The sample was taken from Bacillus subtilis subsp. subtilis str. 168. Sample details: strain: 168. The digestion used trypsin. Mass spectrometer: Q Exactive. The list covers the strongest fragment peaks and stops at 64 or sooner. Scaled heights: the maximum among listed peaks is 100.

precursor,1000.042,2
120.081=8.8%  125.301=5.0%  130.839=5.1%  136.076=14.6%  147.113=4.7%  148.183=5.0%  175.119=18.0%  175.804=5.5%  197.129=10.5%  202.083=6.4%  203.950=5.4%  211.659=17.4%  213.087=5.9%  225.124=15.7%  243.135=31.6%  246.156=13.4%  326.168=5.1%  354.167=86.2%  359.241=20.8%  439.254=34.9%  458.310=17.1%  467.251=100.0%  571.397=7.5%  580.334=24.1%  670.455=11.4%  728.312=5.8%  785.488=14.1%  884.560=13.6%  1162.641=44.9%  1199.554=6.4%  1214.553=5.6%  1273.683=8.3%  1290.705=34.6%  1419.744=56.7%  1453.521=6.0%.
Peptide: [-17.0265]-QLELLEQYDVDVIVLAR
Confidence: very strong, 99%
Close rivals: n/a
Mods: cyclisation to pyroglutamate on the N-terminus | Formula: C91H147N21O29 | Cleavages seen: 14 of 16 | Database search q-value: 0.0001 | Measured neutral mass: 1998.069 Da
Annotated peaks:
120.081=8.8%(n/a)  125.301=5.0%(n/a)  130.839=5.1%(n/a)  136.076=14.6%(imm. Y)  147.113=4.7%(n/a)  148.183=5.0%(n/a)  175.119=18.0%(y1)  175.804=5.5%(n/a)  197.129=10.5%(a2)  202.083=6.4%(n/a)  203.950=5.4%(n/a)  211.659=17.4%(n/a)  213.087=5.9%(n/a)  225.124=15.7%(b2)  243.135=31.6%(int LE)  246.156=13.4%(y2)  326.168=5.1%(a3)  354.167=86.2%(b3)  359.241=20.8%(y3)  439.254=34.9%(a4)  458.310=17.1%(y4)  467.251=100.0%(b4)  571.397=7.5%(y5)  580.334=24.1%(b5)  670.455=11.4%(y6)  728.312=5.8%(n/a)  785.488=14.1%(y7)  884.560=13.6%(y8)  1162.641=44.9%(y10)  1199.554=6.4%(n/a)  1214.553=5.6%(n/a)  1273.683=8.3%(y11-NH3)  1290.705=34.6%(y11)  1419.744=56.7%(y12)  1453.521=6.0%(n/a).